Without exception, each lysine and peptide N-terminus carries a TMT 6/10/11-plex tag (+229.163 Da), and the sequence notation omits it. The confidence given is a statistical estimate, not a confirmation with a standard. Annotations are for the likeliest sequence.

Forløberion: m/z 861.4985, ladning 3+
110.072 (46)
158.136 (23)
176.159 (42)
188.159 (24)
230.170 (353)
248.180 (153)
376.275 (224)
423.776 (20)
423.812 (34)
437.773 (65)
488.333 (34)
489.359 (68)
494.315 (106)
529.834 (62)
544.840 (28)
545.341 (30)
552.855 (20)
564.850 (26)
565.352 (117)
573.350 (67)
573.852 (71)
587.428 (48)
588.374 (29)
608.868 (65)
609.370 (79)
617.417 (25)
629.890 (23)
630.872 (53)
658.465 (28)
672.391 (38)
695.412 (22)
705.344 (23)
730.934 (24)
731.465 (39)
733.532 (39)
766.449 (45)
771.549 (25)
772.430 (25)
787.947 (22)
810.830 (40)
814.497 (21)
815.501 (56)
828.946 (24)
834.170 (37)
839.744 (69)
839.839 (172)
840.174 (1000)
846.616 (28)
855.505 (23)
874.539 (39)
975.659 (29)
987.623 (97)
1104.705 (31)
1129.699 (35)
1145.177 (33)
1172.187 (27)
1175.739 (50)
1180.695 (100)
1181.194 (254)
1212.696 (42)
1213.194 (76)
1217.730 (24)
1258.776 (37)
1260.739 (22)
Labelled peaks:
- y1, 376.275
- y2, 733.532
- y3, 846.616
- y3(2+), 423.812
- y4, 975.659
- y4(2+), 488.333
- y5, 1104.705
- y5(2+), 552.855
- y6, 1175.739
- y6(2+), 588.374
- b1, 587.428
- b2, 658.465
- b3, 771.549
- b5, 987.623
- b5(2+), 494.315
- b6(2+), 529.834
- b7, 1129.699
- b7(2+), 565.352
- b8, 1260.739
- b8(2+), 630.872
- y7-CH4SO, 1258.776
- prec-CH4SO(3+), 840.174
- prec-H2O(3+), 855.505
- tag ion, 230.170
Candidate: KAITDAAMM(+15.99)AEELKK
Confidence in the match: secure
Monoisotopic mass: 2581.4995 Da; Mass error: -10.0 ppm; Bonds covered: 13 of 14; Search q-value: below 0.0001

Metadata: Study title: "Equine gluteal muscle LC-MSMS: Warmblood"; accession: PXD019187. The sample was sourced from Equus caballus. Proteolysis was carried out with trypsin. The spectra were recorded on Q Exactive HF.